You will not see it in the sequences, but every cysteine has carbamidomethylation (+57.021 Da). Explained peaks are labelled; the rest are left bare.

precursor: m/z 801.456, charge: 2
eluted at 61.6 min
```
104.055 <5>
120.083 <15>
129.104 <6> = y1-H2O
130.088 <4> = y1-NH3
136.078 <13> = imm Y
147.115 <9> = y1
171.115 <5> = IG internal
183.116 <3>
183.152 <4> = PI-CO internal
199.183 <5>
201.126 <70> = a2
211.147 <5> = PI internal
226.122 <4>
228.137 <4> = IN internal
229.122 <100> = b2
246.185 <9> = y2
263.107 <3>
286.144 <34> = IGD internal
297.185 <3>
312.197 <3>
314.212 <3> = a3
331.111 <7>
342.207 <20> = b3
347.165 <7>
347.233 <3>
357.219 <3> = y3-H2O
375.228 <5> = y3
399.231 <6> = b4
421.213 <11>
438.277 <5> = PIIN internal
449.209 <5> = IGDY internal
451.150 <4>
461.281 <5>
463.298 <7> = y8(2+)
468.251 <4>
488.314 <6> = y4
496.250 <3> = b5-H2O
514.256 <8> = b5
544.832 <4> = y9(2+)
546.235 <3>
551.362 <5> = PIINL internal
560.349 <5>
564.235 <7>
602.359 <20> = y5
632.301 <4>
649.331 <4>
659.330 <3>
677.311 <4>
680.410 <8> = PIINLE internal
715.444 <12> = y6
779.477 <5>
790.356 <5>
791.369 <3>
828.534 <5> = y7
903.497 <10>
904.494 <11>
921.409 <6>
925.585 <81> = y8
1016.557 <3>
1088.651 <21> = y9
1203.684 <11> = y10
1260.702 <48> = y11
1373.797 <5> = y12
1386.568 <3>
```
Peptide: DLIGDYPIINLEVK, very high, 99%
Modified residues: none | Theoretical neutral mass: 1600.8712 Da | Bond coverage: 12 of 13 | Protein match: Knr4/Smi1-like domain-containing protein (BTBSAS_20218, A0A1D2L6H6) | Location: 50-63 | Protein's organism: Brochothrix thermosphacta | Stretches of unproven order: D1-L2

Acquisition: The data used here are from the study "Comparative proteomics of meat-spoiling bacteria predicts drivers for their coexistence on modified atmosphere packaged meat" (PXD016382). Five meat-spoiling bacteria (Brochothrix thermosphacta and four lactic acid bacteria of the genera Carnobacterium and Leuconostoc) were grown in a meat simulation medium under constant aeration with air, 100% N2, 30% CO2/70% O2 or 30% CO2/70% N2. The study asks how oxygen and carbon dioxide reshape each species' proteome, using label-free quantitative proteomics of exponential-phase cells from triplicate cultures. Conditions of this sample: material: bacterial cells; medium: meat simulation medium; time: exponential growth phase. The enzyme used for digestion was trypsin. MS/MS on Q Exactive HF-X, fragmentation by HCD.